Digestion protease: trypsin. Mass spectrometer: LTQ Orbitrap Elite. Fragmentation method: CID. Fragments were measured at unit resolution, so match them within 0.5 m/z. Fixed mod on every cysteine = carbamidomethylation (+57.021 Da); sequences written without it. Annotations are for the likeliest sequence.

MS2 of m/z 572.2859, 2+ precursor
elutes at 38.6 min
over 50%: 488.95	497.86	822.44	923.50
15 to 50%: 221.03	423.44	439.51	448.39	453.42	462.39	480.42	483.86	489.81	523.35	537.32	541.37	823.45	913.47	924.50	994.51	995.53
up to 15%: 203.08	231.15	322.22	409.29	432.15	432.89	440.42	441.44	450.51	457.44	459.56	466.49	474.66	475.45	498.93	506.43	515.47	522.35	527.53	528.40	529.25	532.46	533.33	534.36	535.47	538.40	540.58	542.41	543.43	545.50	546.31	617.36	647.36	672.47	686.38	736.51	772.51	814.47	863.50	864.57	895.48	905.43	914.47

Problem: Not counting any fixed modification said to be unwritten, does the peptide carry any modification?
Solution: No modifications to list.

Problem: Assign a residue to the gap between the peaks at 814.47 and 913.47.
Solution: A difference of 99.00 is observed; it matches valine (V), residue mass 99.07.

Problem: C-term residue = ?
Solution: It is methionine (M).

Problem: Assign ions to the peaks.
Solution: 221.03 is y2 +AM, 322.22 is y3 +T, 686.38 is y6 +HNL, 814.47 is y7 +Q, 913.47 is y8 +V, 457.44 is y8^2, 231.15 is b2 +MV, 822.44 is b7, 923.50 is b8 +T, 994.51 is b9 +A, 905.43 is b8-H2O, 203.08 is y2-H2O or a2, 497.86 is b9^2 or y9-H2O^2, 823.45 is b7 iso1, 914.47 is y8 iso1, 924.50 is b8 iso1

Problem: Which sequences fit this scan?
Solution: MVVQHNLTAM
Reliability: 0.99

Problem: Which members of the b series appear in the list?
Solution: b2, b7, b8 and b9.

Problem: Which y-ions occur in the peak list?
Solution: y2, y3, y6, y7 and y8.